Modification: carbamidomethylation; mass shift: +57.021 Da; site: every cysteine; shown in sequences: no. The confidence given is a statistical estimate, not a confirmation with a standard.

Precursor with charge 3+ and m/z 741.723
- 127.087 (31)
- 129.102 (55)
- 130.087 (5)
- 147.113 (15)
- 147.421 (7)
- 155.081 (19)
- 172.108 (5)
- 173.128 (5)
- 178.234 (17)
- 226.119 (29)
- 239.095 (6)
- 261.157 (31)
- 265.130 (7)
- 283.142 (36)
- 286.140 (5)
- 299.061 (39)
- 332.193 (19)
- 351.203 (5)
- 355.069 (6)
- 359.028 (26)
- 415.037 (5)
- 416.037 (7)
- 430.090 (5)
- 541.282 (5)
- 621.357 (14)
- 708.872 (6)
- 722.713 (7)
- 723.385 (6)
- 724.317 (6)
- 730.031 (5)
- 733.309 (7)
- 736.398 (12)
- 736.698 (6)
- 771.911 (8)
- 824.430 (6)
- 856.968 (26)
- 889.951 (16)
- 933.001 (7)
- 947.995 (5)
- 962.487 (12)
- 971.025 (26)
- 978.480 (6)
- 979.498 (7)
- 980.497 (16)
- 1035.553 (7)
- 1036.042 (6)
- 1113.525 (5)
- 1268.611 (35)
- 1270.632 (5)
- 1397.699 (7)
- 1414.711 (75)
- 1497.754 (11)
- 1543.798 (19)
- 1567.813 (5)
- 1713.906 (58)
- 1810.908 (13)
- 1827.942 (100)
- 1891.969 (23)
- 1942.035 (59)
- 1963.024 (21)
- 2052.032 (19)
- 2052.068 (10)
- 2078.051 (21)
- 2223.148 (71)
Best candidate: GPQLDGLKPAQREEQMLANK (confidence 0.99)
Modifications: none; Taxon: Trichoplusia ni; Measured neutral mass: 2222.147 Da; Order not shown by the fragments: G1-P2, G6-L7, P9-Q15
Matched peaks:
- 127.087 (31) = a2
- 129.102 (55) = y1-H2O
- 130.087 (5) = y1-NH3
- 147.113 (15) = y1
- 147.421 (7) = n/a
- 155.081 (19) = b2
- 172.108 (5) = n/a
- 173.128 (5) = n/a
- 178.234 (17) = n/a
- 226.119 (29) = internal PQ
- 239.095 (6) = n/a
- 261.157 (31) = y2
- 265.130 (7) = b3-H2O
- 283.142 (36) = b3
- 286.140 (5) = internal LDG
- 299.061 (39) = n/a
- 332.193 (19) = y3
- 351.203 (5) = n/a
- 355.069 (6) = n/a
- 359.028 (26) = n/a
- 415.037 (5) = n/a
- 416.037 (7) = n/a
- 430.090 (5) = n/a
- 541.282 (5) = n/a
- 621.357 (14) = n/a
- 708.872 (6) = n/a
- 722.713 (7) = n/a
- 723.385 (6) = n/a
- 724.317 (6) = n/a
- 730.031 (5) = n/a
- 733.309 (7) = n/a
- 736.398 (12) = n/a
- 736.698 (6) = n/a
- 771.911 (8) = y13²⁺
- 824.430 (6) = b15²⁺
- 856.968 (26) = y15²⁺
- 889.951 (16) = b16²⁺
- 933.001 (7) = n/a
- 947.995 (5) = n/a
- 962.487 (12) = y17-NH3²⁺
- 971.025 (26) = y17²⁺
- 978.480 (6) = n/a
- 979.498 (7) = n/a
- 980.497 (16) = n/a
- 1035.553 (7) = n/a
- 1036.042 (6) = n/a
- 1113.525 (5) = n/a
- 1268.611 (35) = n/a
- 1270.632 (5) = n/a
- 1397.699 (7) = y12-NH3
- 1414.711 (75) = y12
- 1497.754 (11) = n/a
- 1543.798 (19) = n/a
- 1567.813 (5) = n/a
- 1713.906 (58) = n/a
- 1810.908 (13) = y16-NH3
- 1827.942 (100) = y16
- 1891.969 (23) = b17
- 1942.035 (59) = n/a
- 1963.024 (21) = b18
- 2052.032 (19) = n/a
- 2052.068 (10) = y18-NH3
- 2078.051 (21) = n/a
- 2223.148 (71) = n/a

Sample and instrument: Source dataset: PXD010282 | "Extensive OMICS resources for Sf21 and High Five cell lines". Species in the dataset: Spodoptera frugiperda and Trichoplusia ni. Cleavage enzyme: trypsin. Peaks come from MaxQuant's processed lists, in which most multiply charged fragments are given as 1+.